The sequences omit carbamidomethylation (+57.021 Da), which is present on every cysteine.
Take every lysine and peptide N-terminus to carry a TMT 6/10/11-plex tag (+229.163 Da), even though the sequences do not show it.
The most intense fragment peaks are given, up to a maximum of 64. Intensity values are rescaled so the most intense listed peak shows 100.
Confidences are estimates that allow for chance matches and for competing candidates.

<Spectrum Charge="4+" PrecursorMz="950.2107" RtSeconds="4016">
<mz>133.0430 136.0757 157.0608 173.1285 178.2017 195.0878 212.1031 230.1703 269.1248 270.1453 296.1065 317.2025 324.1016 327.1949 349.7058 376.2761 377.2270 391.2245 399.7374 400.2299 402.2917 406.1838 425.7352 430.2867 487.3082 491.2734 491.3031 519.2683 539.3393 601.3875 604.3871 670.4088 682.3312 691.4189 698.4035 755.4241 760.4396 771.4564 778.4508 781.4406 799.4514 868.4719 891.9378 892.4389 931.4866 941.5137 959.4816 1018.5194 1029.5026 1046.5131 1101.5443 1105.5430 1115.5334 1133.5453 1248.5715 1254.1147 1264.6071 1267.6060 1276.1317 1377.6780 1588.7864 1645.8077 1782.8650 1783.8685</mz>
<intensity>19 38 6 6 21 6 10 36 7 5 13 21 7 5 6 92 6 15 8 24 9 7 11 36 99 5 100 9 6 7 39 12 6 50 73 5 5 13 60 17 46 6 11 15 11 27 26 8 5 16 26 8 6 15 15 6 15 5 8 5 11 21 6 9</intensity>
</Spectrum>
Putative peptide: SLGPNTCSSN(+0.98)GSSLYFIHGPNLYCYSSIDK
Confidence in the match: 0.90
Close rivals: none
Modified residues: deamidation on N10; Precursor mass error: +0.5 ppm; Bonds covered: 20 of 29; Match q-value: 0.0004; From protein: Hemopexin (Hpx, Q91X72); Species: Mus musculus; Measured neutral mass: 3796.814 Da; Order taken from the database: P4-N5, G11-I17, P20-L22
Peak assignments: 376.2761 (y1), 491.3031 (y2), 604.3871 (y3), 691.4189 (y4), 778.4508 (y5), 941.5137 (y6), 1101.5443 (y7), 1264.6071 (y8), 1588.7864 (y11), 1645.8077 (y12), 1782.8650 (y13), 891.9378 (y13 2+), 317.2025 (b1), 430.2867 (b2), 487.3082 (b3), 698.4035 (b5), 799.4514 (b6), 959.4816 (b7), 1046.5131 (b8), 1133.5453 (b9), 1248.5715 (b10), 1267.6060 (b22 2+), 760.4396 (y5-H2O), 781.4406 (b6-H2O), 1115.5334 (b9-H2O), 402.2917 (a2), 670.4088 (a5), 771.4564 (a6), 931.4866 (a7), 1018.5194 (a8), 195.0878 (internal HG), 212.1031 (internal PN), 269.1248 (internal GPN), 296.1065 (internal YC-CO), 324.1016 (internal YC), 406.1838 (internal HGPN), 133.0430 (immonium C(cam)), 136.0757 (immonium Y), 230.1703 (tag ion), 892.4389 (y13 2+ 13C), 1783.8685 (y13 13C)

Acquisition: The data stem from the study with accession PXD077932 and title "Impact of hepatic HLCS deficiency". Material from Mus musculus was analysed. Study of how liver-specific loss of the biotin ligase Hlcs, which removes all biotin-dependent carboxylation, changes the liver proteome. Livers of 24 h fasted Hlcs floxed mice injected with eGFP (control) or iCre virus were pooled in one TMT 10-plex set and fractionated into 24 fractions. Sample details: run type: fraction series; material: liver; genotype: Hlcs floxed; time: 24 h fasted; tmt mix: eGFP-injected control and iCre-injected Hlcs liver knockout; fraction: 8. Digestion enzyme: trypsin. Note that the data were acquired on Orbitrap Fusion Lumos with HCD fragmentation.